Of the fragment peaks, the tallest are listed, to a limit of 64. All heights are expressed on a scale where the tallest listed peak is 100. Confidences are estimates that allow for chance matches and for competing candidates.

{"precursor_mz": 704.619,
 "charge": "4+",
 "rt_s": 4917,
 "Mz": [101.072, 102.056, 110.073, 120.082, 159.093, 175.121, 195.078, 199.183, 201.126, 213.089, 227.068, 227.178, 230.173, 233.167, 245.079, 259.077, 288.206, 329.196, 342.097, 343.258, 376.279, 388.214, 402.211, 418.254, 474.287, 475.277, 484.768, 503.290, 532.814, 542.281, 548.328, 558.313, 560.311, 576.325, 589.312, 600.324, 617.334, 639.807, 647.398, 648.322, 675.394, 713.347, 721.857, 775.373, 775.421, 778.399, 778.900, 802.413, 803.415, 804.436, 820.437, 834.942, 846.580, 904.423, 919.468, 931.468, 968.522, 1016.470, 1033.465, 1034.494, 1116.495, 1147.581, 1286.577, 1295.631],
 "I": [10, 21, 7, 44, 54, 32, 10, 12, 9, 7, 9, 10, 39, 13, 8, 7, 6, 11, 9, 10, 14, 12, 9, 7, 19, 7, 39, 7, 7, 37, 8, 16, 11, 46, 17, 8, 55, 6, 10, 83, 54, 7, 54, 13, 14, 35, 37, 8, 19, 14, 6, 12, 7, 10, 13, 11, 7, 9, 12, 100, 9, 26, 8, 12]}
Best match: (tmt)-TSGTVEDDLIIFPDDC(cam)EFK(tmt)R
Confidence in the match: 99%
Competing matches: -
PTMs: a TMT 6/10/11-plex tag on the N-terminus, carbamidomethylation on C16 and a TMT 6/10/11-plex tag on K19 | Elemental formula: C118[13C]8H197N27[15N]2O41S | Calculated mass: 2814.4152 Da | Cleavages seen: 14 of 19 | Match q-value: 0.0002 | Measured neutral mass: 2814.447 Da | Stretches of unproven order: T1-S2, P13-D14, C16-K19
Annotation: imm. E (102.06), imm. F (120.08), y1 (175.12), int(LI-CO) (199.18), int(TV) (201.13), int(PD) (213.09), int(ED-H2O) (227.07), int(LI) (227.18), tag ion (230.17), int(ED) (245.08), b2 (418.25), b3 (475.28), y5++ (484.77), y6++ (542.28), a4 (548.33), b4-H2O (558.31), b4 (576.33), y8-NH3++ (639.81), a5 (647.40), y8++ (648.32), b5 (675.39), y9-NH3++ (713.35), y9++ (721.86), y10++ (778.40), y10++ isotope (778.90), b6 (804.44), y11++ (834.94), b7 (919.47), y5 (968.52), b8 (1034.49), b9 (1147.58), y8 (1295.63)

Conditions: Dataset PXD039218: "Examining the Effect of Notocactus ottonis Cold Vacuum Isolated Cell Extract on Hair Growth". The sample: organism: Mus musculus; material: skin; treatment: vehicle (propylene glycol, ethanol, water); time: 1 week; fraction: 4. The proteins underwent trypsin digestion. These are HCD spectra acquired on Q Exactive.